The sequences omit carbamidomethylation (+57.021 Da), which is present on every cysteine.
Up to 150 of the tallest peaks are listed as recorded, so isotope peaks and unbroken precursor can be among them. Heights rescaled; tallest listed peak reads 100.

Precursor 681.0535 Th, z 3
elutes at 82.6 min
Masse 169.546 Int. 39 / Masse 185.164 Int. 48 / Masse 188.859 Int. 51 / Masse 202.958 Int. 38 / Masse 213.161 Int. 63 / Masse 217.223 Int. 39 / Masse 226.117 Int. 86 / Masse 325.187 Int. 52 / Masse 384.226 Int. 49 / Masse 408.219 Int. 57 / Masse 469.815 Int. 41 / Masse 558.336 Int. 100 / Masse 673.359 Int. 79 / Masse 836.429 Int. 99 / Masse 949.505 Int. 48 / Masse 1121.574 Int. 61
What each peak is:
- 558.336: y6
- 673.359: y7 +D
- 836.429: y8 +Y
- 949.505: y9 +I
- 1121.574: y11 +TA
- 213.161: b2 +VI
- 185.164: a2
- 226.117: internal PQ
- 325.187: internal VPQ
Possible sequences:
1) VIAGVGVPQVTAIYDAAAVAR - 0.90
Backbone bonds with an ion: 6 of 20
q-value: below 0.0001
Source protein: Inosine-5'-monophosphate dehydrogenase (guaB, A0A0H2ZNT2)
Protein positions: 314-334
Organism: Streptococcus pneumoniae

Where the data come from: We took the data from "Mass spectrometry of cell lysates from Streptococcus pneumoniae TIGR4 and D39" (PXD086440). Species listed for the study: Streptococcus pneumoniae TIGR4 and Streptococcus pneumoniae D39. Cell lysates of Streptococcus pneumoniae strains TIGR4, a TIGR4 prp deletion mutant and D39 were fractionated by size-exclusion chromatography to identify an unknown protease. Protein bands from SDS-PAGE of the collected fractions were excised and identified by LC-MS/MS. Recorded for this sample: strain: TIGR4; genotype: wild type; material: cell lysate; extract: size-exclusion fractions 4-5, >10 kDa, SDS-PAGE band. Cleaved with trypsin. Instrument used: Q Exactive HF.